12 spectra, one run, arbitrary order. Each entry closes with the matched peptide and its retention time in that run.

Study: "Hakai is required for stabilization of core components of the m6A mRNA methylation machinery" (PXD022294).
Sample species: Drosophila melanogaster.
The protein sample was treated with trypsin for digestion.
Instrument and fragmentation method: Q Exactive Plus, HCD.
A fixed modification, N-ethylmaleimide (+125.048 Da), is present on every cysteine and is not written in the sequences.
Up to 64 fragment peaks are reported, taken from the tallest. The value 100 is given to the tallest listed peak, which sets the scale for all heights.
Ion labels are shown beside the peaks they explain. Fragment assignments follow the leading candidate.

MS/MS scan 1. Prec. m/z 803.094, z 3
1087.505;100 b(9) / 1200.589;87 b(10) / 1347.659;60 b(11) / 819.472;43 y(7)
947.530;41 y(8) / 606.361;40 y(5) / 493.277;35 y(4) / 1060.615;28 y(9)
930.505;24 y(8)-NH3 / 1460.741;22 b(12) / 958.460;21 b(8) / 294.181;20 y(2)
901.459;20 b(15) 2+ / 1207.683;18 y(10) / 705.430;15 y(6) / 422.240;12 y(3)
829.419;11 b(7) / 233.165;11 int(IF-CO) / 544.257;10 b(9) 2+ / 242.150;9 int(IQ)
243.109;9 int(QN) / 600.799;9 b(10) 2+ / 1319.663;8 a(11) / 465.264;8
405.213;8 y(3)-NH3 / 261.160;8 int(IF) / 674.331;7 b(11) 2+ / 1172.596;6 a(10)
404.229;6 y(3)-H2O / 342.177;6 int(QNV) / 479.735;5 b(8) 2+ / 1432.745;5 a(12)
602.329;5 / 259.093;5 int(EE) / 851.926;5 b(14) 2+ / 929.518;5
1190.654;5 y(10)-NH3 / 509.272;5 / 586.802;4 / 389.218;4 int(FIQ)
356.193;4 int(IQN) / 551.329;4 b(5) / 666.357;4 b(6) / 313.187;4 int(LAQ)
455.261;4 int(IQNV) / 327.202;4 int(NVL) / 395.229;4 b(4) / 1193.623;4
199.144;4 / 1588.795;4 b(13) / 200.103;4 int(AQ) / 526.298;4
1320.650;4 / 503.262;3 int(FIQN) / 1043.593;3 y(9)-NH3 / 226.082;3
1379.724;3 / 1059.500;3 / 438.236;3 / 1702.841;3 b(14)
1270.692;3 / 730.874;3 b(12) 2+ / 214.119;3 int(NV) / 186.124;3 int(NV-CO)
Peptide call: [Gln->pyro-Glu]-QAVLRDYEEIFIQNVLAQFK
Estimated confidence: near certain, 99%
tR = 218.7 min

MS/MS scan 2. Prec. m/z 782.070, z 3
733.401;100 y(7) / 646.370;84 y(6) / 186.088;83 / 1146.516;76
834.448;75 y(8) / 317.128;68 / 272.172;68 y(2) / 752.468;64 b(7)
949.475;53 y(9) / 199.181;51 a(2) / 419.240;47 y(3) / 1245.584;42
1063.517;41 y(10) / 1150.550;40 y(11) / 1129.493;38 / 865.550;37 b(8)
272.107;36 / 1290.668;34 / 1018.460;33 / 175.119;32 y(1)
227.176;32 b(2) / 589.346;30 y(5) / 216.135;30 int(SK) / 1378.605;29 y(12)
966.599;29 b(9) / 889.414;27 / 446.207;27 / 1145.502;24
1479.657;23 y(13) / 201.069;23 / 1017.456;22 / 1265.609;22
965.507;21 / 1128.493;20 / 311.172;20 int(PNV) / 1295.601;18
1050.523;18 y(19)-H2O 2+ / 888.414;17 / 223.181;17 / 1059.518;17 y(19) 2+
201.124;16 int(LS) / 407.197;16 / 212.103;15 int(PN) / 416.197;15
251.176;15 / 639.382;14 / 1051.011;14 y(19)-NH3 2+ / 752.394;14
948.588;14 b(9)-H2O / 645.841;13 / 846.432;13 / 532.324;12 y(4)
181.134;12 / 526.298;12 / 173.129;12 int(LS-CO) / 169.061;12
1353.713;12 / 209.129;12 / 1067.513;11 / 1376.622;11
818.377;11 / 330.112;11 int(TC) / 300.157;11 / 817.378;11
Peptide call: LLSKPNVLTCSNDTSGGLFPR
Estimated confidence: near certain, 99%
Apparently also in the isolation window: ANMVQEAEEICAK [z=2] - b(2) 186.09, b(3) 317.13, b(4) 416.20, y(3) 446.21, y(6) 817.38, y(7) 888.41, y(8) 1017.46
tR = 166.9 min

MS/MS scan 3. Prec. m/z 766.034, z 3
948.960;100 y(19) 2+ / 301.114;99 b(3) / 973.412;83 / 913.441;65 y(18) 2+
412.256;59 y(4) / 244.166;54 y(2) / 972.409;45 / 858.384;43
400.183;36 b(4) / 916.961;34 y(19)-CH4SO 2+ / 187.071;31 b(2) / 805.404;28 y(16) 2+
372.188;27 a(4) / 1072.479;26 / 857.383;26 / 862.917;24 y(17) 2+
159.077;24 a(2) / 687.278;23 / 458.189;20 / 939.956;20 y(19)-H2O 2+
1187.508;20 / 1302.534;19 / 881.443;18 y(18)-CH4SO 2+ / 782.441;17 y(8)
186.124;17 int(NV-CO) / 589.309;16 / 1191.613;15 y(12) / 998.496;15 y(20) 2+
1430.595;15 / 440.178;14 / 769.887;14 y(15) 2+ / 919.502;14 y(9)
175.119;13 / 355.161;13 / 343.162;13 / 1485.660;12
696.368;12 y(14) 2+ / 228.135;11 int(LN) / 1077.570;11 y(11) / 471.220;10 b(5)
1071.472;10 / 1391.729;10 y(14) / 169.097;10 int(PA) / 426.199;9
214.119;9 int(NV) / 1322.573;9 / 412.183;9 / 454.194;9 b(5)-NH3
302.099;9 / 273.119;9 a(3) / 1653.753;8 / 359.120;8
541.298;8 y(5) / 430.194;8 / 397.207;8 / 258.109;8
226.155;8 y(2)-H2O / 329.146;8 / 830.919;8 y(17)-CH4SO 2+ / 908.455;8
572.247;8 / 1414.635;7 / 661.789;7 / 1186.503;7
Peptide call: DANVATDAM[Oxidation]SLNSAHGALEPAPK
Estimated confidence: near certain, 99%
tR = 107.0 min

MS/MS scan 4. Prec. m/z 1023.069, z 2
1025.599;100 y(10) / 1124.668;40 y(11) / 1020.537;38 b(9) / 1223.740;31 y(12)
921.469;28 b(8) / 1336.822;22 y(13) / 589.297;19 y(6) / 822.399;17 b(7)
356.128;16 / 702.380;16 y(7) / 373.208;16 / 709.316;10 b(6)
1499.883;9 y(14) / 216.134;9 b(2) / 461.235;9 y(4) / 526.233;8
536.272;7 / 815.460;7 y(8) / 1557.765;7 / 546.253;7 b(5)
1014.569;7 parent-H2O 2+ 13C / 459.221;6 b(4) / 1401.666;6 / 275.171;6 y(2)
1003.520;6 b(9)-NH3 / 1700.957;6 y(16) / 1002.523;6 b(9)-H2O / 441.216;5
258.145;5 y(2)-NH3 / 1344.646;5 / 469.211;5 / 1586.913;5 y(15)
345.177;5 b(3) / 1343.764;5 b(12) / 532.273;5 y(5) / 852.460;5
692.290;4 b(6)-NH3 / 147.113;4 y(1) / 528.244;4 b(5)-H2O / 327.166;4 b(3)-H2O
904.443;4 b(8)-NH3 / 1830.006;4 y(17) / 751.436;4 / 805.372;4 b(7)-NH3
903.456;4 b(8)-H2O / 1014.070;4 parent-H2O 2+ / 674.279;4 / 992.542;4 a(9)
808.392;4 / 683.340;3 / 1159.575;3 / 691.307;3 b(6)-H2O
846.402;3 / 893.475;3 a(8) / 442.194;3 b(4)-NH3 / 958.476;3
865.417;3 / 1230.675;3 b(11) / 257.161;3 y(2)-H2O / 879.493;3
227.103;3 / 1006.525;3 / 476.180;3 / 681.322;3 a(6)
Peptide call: SKENSYLVVPLILGAGEQK
Estimated confidence: near certain, 99%
tR = 186.3 min

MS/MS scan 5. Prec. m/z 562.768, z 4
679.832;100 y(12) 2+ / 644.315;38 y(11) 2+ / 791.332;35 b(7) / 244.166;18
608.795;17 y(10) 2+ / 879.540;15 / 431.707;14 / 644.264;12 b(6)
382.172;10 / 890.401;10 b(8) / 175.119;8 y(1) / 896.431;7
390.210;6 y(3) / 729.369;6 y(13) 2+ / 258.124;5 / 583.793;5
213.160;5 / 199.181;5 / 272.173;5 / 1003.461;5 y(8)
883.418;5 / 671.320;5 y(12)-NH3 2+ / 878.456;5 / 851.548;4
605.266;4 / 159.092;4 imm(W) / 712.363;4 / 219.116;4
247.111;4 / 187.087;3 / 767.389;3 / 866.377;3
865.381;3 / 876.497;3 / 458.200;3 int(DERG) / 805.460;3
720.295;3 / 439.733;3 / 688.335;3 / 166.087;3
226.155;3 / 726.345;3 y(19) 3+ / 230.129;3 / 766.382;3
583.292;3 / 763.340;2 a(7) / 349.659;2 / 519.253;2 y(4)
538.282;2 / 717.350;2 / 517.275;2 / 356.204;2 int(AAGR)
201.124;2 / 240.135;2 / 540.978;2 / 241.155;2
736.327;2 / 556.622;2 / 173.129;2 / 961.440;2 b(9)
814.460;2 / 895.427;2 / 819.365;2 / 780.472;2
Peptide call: ADERGDFVAAGRPSNWEQSR
Estimated confidence: near certain, 99%
tR = 92.1 min

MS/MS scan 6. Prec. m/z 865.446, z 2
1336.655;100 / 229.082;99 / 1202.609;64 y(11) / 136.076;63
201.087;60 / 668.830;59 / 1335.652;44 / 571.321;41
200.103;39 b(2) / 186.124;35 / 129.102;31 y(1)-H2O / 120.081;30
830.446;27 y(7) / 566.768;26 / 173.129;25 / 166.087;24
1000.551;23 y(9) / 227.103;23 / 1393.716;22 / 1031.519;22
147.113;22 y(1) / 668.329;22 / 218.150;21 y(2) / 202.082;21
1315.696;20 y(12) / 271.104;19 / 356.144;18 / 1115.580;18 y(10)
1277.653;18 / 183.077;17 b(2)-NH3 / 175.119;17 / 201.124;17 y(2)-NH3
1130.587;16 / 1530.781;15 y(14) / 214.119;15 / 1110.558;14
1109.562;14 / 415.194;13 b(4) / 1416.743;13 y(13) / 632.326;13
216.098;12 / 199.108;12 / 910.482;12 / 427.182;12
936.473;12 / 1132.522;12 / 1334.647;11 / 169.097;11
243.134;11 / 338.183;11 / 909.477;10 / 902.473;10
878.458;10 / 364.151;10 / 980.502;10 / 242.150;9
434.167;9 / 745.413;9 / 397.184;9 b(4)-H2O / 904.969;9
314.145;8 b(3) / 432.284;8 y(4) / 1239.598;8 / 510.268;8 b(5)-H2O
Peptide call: AQNTLSDGIGCLTLAK
Estimated confidence: near certain, 99%
tR = 175.4 min

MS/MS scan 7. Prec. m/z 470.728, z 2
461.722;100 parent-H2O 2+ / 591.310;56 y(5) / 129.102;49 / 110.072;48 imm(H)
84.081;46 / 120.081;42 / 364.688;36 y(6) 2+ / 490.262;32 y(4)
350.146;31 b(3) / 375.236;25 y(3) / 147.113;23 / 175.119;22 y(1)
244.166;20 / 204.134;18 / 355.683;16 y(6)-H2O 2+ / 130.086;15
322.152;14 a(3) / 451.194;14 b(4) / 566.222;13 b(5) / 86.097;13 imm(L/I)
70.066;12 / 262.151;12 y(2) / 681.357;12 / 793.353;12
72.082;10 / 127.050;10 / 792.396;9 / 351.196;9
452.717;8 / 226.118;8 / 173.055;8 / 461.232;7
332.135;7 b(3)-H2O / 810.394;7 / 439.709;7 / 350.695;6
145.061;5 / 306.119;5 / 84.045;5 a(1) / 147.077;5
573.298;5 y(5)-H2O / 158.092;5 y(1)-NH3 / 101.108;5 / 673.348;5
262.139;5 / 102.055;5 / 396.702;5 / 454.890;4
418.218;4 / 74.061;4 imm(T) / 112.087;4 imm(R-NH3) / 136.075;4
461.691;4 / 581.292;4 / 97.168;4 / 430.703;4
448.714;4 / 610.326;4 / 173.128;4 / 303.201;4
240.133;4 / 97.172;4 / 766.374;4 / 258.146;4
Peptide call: [Gln->pyro-Glu]-QTHTDLSR
Estimated confidence: near certain, 99%
tR = 29.9 min

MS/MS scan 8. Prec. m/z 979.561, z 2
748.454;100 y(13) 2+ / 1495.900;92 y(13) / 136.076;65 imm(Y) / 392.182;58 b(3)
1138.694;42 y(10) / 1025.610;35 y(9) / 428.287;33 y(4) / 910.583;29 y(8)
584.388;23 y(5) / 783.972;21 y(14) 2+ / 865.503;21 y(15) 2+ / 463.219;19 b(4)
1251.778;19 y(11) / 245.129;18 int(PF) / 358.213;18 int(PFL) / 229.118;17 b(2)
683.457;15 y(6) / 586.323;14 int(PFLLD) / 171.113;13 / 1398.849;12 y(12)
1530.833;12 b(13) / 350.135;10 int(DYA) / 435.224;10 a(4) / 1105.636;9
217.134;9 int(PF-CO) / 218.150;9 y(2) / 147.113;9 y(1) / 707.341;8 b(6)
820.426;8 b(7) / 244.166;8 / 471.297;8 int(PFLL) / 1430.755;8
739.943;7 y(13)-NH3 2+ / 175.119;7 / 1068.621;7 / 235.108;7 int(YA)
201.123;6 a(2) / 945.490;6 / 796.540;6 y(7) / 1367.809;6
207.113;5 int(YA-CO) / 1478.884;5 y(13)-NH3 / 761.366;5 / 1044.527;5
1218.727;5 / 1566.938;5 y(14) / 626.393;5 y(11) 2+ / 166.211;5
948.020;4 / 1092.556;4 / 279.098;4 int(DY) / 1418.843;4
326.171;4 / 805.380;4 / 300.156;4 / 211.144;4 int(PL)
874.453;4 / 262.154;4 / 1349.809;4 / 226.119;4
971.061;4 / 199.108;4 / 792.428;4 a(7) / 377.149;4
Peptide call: LDYAPFLLDNIVRPLAK
Estimated confidence: near certain, 99%
tR = 212.8 min

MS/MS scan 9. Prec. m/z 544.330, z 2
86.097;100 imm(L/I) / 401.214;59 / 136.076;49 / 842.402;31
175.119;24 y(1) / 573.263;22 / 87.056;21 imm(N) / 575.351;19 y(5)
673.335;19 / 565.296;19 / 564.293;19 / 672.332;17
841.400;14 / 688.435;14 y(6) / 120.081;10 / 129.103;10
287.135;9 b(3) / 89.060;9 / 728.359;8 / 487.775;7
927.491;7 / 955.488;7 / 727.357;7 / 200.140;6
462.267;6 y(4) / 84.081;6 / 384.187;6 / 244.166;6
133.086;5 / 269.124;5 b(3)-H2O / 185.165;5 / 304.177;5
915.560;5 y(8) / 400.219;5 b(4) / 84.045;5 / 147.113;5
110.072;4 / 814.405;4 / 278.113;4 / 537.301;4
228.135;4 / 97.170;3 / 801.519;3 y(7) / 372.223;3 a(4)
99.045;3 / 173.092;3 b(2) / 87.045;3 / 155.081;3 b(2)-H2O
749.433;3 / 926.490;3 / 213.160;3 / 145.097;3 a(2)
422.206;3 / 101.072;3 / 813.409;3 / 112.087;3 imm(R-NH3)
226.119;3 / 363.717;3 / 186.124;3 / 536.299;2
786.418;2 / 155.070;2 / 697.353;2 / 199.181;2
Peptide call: ATNLIISSLR
Estimated confidence: near certain, 99%
tR = 131.7 min

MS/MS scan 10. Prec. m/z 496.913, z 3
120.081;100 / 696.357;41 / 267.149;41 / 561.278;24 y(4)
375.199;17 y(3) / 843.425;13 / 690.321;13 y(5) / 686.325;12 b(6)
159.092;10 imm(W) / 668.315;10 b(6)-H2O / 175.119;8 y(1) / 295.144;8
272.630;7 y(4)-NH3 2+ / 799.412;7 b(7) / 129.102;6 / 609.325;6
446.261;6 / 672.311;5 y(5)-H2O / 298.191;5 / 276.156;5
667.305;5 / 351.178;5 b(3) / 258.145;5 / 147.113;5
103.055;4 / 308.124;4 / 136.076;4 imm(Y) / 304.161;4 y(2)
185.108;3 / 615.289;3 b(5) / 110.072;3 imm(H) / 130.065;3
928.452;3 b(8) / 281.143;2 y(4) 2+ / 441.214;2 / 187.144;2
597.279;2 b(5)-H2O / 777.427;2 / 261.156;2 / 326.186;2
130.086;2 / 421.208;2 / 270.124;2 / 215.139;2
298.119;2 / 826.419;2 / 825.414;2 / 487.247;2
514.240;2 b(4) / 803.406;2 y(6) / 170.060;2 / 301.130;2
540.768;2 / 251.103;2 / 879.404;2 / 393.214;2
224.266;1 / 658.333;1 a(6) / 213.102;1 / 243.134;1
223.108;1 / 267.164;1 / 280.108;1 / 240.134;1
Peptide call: NVHYTALEWAER
Estimated confidence: near certain, 99%
Apparently also in the isolation window: FFSYGLEK [z=2] - y(1) 147.11, y(2) 276.16, b(2) 295.14, y(4) 446.26, y(5) 609.33, y(6) 696.36, y(7) 843.43
tR = 116.3 min

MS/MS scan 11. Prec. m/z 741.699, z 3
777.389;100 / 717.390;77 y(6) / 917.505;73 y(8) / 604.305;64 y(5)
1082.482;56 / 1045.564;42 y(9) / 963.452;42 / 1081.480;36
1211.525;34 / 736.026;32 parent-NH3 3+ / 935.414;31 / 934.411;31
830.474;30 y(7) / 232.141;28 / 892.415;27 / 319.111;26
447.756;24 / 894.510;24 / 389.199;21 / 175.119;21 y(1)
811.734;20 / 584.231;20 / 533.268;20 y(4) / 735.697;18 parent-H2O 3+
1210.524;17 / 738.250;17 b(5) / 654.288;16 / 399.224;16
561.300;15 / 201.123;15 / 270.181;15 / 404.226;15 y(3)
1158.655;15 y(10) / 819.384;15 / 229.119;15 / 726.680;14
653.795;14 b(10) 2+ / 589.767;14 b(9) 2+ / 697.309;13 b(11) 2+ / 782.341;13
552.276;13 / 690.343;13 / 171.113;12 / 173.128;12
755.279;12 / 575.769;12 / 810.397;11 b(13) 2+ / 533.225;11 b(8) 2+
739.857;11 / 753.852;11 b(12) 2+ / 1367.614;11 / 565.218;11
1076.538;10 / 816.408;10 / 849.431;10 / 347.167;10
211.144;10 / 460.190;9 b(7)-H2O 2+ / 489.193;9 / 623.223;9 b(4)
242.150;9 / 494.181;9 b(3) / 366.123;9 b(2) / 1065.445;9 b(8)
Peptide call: CHQEDKAQLQSLLAETQR
Estimated confidence: near certain, 99%
tR = 139.3 min

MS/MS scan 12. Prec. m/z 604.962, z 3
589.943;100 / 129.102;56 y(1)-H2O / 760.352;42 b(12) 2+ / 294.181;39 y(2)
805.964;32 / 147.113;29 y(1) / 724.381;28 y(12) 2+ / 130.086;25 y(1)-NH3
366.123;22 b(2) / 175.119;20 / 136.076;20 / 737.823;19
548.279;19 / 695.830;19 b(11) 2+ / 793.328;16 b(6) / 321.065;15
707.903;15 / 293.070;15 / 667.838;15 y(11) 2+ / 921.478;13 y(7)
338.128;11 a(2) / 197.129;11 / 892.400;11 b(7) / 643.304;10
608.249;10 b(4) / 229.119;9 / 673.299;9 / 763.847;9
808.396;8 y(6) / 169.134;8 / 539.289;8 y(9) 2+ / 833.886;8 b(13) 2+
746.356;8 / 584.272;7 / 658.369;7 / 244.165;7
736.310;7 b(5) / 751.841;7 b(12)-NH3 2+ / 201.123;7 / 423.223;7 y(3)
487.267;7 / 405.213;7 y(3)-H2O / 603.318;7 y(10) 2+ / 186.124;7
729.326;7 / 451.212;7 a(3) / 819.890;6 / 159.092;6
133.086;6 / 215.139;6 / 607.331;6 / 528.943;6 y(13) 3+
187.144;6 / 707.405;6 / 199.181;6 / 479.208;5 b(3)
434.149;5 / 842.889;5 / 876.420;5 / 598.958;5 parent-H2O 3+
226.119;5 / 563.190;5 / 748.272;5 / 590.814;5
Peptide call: CHLEQGVINRDEFK
Estimated confidence: near certain, 99%
tR = 117.9 min